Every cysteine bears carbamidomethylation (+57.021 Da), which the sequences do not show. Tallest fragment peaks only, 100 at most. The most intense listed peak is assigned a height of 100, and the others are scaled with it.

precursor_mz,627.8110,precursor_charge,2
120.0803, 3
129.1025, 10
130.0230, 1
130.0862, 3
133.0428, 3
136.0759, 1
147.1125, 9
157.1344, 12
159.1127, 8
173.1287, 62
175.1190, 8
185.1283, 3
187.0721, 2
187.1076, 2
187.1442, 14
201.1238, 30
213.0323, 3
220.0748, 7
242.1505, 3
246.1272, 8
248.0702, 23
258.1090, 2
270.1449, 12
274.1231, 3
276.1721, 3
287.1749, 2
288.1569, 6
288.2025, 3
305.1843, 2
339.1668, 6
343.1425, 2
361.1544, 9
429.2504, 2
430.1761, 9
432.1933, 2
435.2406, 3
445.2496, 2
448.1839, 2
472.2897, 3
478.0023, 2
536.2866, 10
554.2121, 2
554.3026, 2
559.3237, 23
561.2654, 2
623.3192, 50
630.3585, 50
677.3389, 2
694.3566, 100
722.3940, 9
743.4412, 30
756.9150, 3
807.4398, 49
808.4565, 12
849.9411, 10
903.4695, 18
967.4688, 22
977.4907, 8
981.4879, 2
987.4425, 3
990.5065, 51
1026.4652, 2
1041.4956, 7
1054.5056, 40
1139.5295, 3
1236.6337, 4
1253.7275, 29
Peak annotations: 175.1190 -> y1 +R, 288.2025 -> y2 +I, 435.2406 -> y3 +M(+15.99), 536.2866 -> y4 +T, 623.3192 -> y5 +S, 694.3566 -> y6 +A, 807.4398 -> y7 +L, 967.4688 -> y8 +C, 1054.5056 -> y9 +S, 201.1238 -> b2 +SL, 288.1569 -> b3 +S, 448.1839 -> b4 +C, 561.2654 -> b5 +L, 472.2897 -> y4-CH4SO, 559.3237 -> y5-CH4SO, 630.3585 -> y6-CH4SO, 677.3389 -> y6-NH3, 339.1668 -> y6-NH3++, 743.4412 -> y7-CH4SO, 903.4695 -> y8-CH4SO, 990.5065 -> y9-CH4SO, 270.1449 -> b3-H2O, 430.1761 -> b4-H2O, 173.1287 -> a2, 157.1344 -> int LA-CO, 185.1283 -> int LA, 220.0748 -> int SC-CO, 246.1272 -> int CL-CO, 248.0702 -> int SC, 274.1231 -> int CL, 343.1425 -> int LSC-H2O, 361.1544 -> int LSC, 432.1933 -> int SCLA, 133.0428 -> C(cam) immonium
Candidate peptides: {"SLSCLASTM(+15.99)IR": "99%"}
Explained intensity: 79% | Backbone bonds with an ion: 9 of 10 | Protein match: Replication protein A subunit (LOC113498438, A0A7E5W1Q7) | Residues the ladder does not order: S1-L2

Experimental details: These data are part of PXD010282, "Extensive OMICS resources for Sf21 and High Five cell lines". Species listed for the study: Spodoptera frugiperda and Trichoplusia ni. Sample conditions: strain: High Five; material: cells; extract: tryptic peptides, high pH reversed-phase prefractionated; method: MaxQuant Andromeda peak list, HCD FTMS. Digestion of the proteins employed trypsin. Processing: isotope clusters collapsed and converted to charge 1; other peaks left as measured.